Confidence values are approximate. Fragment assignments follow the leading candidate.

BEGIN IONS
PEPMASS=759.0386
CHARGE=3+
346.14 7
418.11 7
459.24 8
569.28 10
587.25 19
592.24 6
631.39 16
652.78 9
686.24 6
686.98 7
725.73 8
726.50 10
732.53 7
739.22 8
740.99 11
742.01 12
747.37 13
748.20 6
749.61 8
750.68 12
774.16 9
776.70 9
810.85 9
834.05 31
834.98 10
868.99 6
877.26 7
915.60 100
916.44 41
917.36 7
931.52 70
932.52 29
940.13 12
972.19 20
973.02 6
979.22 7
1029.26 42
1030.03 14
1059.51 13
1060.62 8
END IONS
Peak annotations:
mz,ion
725.73,y13^2+
776.70,y14^2+
834.05,y15^2+ or b15^2+
915.60,y16^2+ or b16^2+
972.19,y17^2+
1029.26,y18^2+
Assignment: AFNIYDTGYELNGHAYVISK
ID confidence: highly likely
Modified residues: none
Formula: C105H151N25O32
Precursor error: -0.8 ppm
Explained intensity: 33%
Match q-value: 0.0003
From protein: Peptidase M16C associated domain-containing protein (KP509_22G008200, A0A8T2S2I4)
Species: Ceratopteris richardii
Precursor neutral mass: 2274.094 Da
Residues whose order the peaks leave open: A1-F2, I4-D6, G8-K20

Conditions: Sample species: Ceratopteris richardii. The sample: run type: fraction series; material: frond extract; extract: native extract, size exclusion chromatography. The protease here was trypsin. MS/MS acquired on Orbitrap Fusion. Fragments were measured at unit resolution, so match them within 0.5 m/z.